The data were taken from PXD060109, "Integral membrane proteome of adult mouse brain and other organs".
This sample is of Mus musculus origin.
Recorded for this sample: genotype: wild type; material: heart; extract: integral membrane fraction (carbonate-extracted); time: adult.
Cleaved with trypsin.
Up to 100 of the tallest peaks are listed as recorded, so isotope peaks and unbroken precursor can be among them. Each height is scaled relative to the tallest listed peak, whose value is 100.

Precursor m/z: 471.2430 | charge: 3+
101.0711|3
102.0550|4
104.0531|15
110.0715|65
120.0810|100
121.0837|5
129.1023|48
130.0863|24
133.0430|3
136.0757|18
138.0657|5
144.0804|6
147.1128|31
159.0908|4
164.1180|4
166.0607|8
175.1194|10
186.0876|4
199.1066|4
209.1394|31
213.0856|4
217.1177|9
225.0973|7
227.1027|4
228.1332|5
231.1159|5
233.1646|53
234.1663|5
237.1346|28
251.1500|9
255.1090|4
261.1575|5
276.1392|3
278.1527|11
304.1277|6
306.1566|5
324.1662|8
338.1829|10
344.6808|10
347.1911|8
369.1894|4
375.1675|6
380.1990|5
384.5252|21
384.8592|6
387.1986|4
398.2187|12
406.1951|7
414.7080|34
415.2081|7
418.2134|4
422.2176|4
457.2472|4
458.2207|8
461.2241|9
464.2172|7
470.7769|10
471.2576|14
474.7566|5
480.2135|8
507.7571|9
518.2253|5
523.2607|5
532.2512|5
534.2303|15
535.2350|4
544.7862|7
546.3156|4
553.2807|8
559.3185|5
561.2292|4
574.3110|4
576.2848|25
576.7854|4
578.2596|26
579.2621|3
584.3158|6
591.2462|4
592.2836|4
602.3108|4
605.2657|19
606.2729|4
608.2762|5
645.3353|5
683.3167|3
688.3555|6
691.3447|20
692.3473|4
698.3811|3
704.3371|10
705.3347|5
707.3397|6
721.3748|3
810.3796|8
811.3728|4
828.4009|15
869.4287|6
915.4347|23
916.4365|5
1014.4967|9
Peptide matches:
- FIHVSHLNAS[+27.9949]MK [0.90]
Formula: C63H98N18O17S | Monoisotopic mass: 1410.7078 Da | Species: Mus musculus
Peak annotations: 104.0531 = imm M; 110.0715 = imm H; 120.0810 = imm F; 121.0837 = imm F isotope; 129.1023 = y1-18; 130.0863 = y1-17; 147.1128 = y1; 186.0876 = int(NA); 209.1394 = int(HV-28); 225.0973 = int(SH); 228.1332 = int(LN); 233.1646 = a2; 234.1663 = a2 isotope; 237.1346 = int(HV); 251.1500 = int(IH); 261.1575 = b2; 278.1527 = y2; 306.1566 = int(HVS-18); 324.1662 = int(HVS); 338.1829 = int(SHL); 375.1675 = y3-18; 384.5252 = y10^3; 384.8592 = y10^3 isotope; 398.2187 = b3; 406.1951 = y7-17^2; 414.7080 = y7^2; 415.2081 = y7^2 isotope; 422.2176 = y11^3; 458.2207 = y8^2; 461.2241 = int(HVSH); 464.2172 = y4; 474.7566 = b8^2; 507.7571 = y9^2; 561.2292 = y5-17; 576.2848 = y10^2; 576.7854 = y10^2 isotope; 578.2596 = y5; 579.2621 = y5 isotope; 584.3158 = b5; 691.3447 = y6; 692.3473 = y6 isotope; 721.3748 = b6; 811.3728 = y7-17; 828.4009 = y7; 915.4347 = y8; 916.4365 = y8 isotope; 1014.4967 = y9